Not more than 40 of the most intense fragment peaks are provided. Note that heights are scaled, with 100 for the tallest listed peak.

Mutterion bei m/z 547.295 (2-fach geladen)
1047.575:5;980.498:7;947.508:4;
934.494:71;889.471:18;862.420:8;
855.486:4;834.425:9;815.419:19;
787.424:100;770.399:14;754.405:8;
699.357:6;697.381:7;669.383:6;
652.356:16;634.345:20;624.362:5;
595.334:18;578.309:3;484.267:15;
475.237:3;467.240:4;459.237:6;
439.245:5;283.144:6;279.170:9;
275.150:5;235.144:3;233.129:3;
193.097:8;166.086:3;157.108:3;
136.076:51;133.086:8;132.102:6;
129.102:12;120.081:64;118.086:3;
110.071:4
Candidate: RYFKGYFL - 99%
Calculated monoisotopic mass: 1092.5757 Da | Matched intensity: 56% | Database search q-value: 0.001 | From protein: Glycerophosphocholine phosphodiesterase GPCPD1 (GPCPD1, Q9NPB8) | Residues: 67-74 | Organism: Homo sapiens
Annotated peaks: a6 787.424, imm F 120.081, imm Y 136.076, b5-H2O 634.345, b6 815.419, b4 595.334, b5 652.356, y2 279.170, y1 132.102, a3 439.245, a5 624.362, b3 467.240, b4-NH3 578.309

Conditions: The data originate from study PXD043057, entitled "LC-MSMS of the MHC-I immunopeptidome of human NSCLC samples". Sampled organism(s): Homo sapiens. Experimental condition: material: lung tumor tissue; clinical group: non-small cell lung carcinoma; extract: MHC class I immunoprecipitation (W6/32), eluted peptides. The analysis was done without digesting the sample with a protease. Instrument = orbitrap.